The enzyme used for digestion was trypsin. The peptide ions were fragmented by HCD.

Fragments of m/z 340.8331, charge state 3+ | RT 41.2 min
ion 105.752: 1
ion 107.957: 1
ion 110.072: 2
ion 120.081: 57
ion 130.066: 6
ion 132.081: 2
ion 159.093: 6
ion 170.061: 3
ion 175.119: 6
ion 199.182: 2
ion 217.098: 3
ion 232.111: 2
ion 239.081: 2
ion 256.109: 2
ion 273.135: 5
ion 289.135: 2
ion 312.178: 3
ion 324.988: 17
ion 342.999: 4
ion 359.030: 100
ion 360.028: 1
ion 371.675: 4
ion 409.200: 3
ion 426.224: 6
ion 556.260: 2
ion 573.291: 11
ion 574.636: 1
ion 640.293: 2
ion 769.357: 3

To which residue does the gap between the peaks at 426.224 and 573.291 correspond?
The observed gap, 147.067, agrees with the residue mass of phenylalanine (F), 147.068.

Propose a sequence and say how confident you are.
FNWFNHR (98%)

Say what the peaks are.
120.08: immonium F
573.29: y4
426.22: y3
159.09: immonium W
175.12: y1
371.68: y5-NH3(2+)
312.18: y2
409.20: y3-NH3
556.26: y4-NH3
110.07: immonium H